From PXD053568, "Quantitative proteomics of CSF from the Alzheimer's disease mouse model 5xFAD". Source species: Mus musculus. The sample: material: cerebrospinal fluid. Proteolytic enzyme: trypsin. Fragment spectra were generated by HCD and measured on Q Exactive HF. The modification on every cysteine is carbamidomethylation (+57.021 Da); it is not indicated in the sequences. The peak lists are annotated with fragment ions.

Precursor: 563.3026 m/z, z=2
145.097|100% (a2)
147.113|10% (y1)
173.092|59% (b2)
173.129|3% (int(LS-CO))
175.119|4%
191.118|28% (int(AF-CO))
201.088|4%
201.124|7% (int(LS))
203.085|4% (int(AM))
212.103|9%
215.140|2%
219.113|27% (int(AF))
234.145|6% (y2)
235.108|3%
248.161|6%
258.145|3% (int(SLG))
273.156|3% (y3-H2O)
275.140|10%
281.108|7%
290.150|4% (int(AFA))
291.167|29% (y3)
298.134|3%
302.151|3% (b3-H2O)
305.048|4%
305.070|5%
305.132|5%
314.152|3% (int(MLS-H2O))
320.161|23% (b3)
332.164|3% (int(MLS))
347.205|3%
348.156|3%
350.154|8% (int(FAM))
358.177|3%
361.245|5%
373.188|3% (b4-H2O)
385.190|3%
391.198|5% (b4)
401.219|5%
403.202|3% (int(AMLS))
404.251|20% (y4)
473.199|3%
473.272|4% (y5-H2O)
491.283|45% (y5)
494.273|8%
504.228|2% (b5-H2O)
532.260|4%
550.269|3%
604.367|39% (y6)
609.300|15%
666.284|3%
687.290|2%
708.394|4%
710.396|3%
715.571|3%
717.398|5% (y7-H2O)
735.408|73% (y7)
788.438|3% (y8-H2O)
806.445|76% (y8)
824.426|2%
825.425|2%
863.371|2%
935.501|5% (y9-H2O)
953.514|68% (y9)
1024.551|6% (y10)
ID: TAFAMLSLGSK
Estimated probability: 99%
Mods: none
Formula: C50H84N12O15S
Precursor mass error: +0.6 ppm
Share of listed intensity explained: 83%
Neutral mass: 1124.591 Da
Residues whose order the peaks leave open: none